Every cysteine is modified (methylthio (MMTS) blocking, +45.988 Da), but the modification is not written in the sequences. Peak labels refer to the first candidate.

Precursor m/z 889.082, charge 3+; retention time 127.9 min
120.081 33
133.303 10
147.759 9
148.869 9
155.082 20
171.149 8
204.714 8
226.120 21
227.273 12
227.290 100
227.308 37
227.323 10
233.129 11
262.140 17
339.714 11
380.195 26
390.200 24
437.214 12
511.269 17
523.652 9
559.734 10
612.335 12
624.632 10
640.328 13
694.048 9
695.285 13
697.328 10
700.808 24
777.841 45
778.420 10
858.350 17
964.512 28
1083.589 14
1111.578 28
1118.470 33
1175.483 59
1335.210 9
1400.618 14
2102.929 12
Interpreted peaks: [(120.08, "imm F"), (155.08, "internal-PG"), (226.12, "internal-PQ"), (262.14, "y2+"), (380.20, "internal-PGPQ"), (390.20, "y4+"), (437.21, "internal-PGPQG"), (559.73, "y10++"), (612.34, "a5+"), (640.33, "b5+"), (695.29, "y7+"), (700.81, "y13++"), (777.84, "y15++"), (858.35, "y8+"), (964.51, "b9+"), (1111.58, "b10+"), (1118.47, "y10+"), (1175.48, "y11+"), (1400.62, "y13+"), (2102.93, "b19-NH3+")]
Candidate: WPLGWPVGAFPGPQGPYYCGVGADK
Conf.: very likely
Formula: C127H173N29O31S2
Intensity explained: 60%
Backbone bonds with an ion: 10 of 24
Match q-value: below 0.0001
Observed mass: 2664.224 Da
Order not fixed by the main ion series: W1-W5, P6-A9, P11-G12, P13-Q14, P16-Y17, C19-V21, G22-A23, D24-K25

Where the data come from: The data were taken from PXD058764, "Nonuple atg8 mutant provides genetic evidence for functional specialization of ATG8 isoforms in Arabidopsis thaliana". Organism of origin: Arabidopsis thaliana. Recorded for this sample: strain: Col-0; material: seedlings, 7-day-old; extract: streptavidin pull-down of biotinylated proteins, on-bead trypsin digest. Enzyme: trypsin. Acquisition: HCD on Orbitrap Exploris 480.